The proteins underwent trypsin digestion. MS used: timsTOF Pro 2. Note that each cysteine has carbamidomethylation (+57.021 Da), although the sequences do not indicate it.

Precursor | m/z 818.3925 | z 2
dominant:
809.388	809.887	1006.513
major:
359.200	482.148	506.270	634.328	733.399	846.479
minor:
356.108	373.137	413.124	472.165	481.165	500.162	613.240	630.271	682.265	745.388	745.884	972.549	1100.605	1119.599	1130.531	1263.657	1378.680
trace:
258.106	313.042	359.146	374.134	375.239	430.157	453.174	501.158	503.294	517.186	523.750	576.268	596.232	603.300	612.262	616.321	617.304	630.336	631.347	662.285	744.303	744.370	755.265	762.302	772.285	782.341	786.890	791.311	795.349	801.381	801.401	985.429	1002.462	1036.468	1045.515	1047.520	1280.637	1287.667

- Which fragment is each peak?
  * 359.20 = y_3
* 506.27 = y_4
* 634.33 = y_5
* 733.40 = y_6
* 846.48 = y_7
* 1006.51 = y_8
* 1119.60 = y_9
* 1263.66 = y_11
* 1378.68 = y_12
* 258.11 = b_2
* 373.14 = b_3
* 430.16 = b_4
* 517.19 = b_5
* 630.27 = b_6
* 1002.46 = b_9
* 1130.53 = b_10
* 616.32 = y_5-H2O
* 617.30 = y_5-NH3
* 356.11 = b_3-NH3
* 413.12 = b_4-NH3
* 500.16 = b_5-NH3
* 612.26 = b_6-H2O
* 613.24 = b_6-NH3
* 772.29 = b_7-H2O
* 985.43 = b_9-NH3
* 809.39 = p-H2O²⁺
* 809.89 = p-NH3²⁺

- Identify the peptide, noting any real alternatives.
  1) QEDGSLCLVQFPSR (confident, 99%)

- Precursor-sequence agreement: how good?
  We calculate m/z 818.3934, so the error is -1.1 ppm.